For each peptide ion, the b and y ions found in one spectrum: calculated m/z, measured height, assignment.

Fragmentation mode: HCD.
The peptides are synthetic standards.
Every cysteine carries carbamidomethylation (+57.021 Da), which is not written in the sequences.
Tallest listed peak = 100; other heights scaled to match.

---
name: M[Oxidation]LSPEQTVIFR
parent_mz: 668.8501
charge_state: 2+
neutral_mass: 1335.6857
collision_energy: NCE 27
mz: [175.119,261.127,322.187,348.159,435.271,495.274,534.340,538.790,635.388,763.446,892.489,902.429,989.541,1076.573,1189.658]
intensity: [4,81,8,38,10,20,4,19,8,8,4,1,100,47,3]
annotation: ["y1","b2","y2","b3","y3","y8^2","y4","y9^2","y5","y6","y7","b8","y8","y9","y10"]

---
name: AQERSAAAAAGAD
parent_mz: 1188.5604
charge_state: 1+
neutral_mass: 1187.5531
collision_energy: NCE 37
mz: [200.103,329.146,485.247,572.279,643.316,714.353,785.390,856.427,860.422,1055.523]
intensity: [100,38,86,29,19,28,33,29,87,55]
annotation: ["b2","b3","b4","b5","b6","b7","b8","b9","y10","b12"]

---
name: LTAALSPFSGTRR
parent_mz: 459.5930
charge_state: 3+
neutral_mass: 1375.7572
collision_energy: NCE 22
mz: [215.139,357.213,410.725,454.241,510.783,546.301,581.820,632.344]
intensity: [14,2,2,12,14,20,100,29]
annotation: ["b2","b4","y7^2","y8^2","y9^2","y10^2","y11^2","y12^2"]

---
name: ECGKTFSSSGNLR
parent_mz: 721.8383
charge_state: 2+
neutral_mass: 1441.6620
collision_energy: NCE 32
mz: [175.119,290.081,347.102,459.267,475.197,548.791,576.245,577.302,633.331,657.317,720.363,867.432,968.480,1153.596]
intensity: [12,10,10,9,9,7,11,9,18,30,53,58,100,29]
annotation: ["y1","b2","b3","y4","b4","y10^2","b5","y11^2","y6","y12^2","y7","y8","y9","y11"]

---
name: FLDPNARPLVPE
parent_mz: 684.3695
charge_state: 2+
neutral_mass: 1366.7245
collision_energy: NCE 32
mz: [148.060,245.113,261.160,344.182,376.187,496.780,710.420,781.457,814.421,895.500,992.552,1024.557,1107.579,1123.626]
intensity: [1,100,10,2,9,2,2,3,3,3,50,6,20,39]
annotation: ["y1","y2","b2","y3","b3","y9^2","y6","y7","b7","y8","y9","b9","y10","b10"]

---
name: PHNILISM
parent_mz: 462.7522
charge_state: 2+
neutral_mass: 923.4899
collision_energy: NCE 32
mz: [150.058,231.627,235.119,237.090,288.169,349.162,462.246,463.258,575.330,576.343,688.414]
intensity: [100,2,45,96,2,42,78,17,72,18,13]
annotation: ["y1","b4^2","b2","y2","b5^2","b3","b4","y4","b5","y5","b6"]

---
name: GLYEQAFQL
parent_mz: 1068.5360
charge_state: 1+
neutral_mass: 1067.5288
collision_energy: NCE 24
mz: [260.160,334.176,407.229,463.219,478.266,591.277,606.325,662.314,735.367,809.383,898.430,937.441]
intensity: [4,9,6,17,4,27,21,92,12,100,10,85]
annotation: ["y2","b3","y3","b4","y4","b5","y5","b6","y6","b7","y7","b8"]